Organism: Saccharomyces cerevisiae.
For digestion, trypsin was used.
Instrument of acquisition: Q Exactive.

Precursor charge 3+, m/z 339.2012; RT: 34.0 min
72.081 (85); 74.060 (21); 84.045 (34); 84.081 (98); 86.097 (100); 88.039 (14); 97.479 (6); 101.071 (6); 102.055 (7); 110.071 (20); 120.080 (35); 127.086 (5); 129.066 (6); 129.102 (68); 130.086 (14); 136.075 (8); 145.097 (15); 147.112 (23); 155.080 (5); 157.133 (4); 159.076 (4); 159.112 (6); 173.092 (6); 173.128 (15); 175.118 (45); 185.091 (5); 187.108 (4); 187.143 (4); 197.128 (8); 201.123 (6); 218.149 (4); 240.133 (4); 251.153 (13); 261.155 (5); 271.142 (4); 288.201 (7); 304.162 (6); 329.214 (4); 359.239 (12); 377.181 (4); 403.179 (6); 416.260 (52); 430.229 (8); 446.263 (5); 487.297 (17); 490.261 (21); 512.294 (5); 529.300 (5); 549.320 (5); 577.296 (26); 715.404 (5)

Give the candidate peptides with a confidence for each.
  TAKEVAGAIR [very high, 99%]

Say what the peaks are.
72.081 Imm-V, 74.060 a1, 84.045 Imm-E-H2O, 84.081 Imm-K-NH3, 86.097 Imm-L/I, 101.071 int. AG-CO, 102.055 Imm-E, 129.066 int. AG, 145.097 a2, 155.080 b2-H2O, 173.092 b2, 175.118 y1, 288.201 y2, 359.239 y3, 416.260 y4, 430.229 b4, 487.297 y5, 529.300 b5, 715.404 y7

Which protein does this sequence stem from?
Small ribosomal subunit protein uS5 (RPS2, P25443), residues 117 to 126.

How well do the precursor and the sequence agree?
The calculated value is m/z 339.2013, and the resulting error is -0.4 ppm.

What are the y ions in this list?
y1, y2, y3, y4, y5 and y7.

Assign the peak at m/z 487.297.
m/z 487.297, ion y5, the last 5 residues (AGAIR), charge 1+.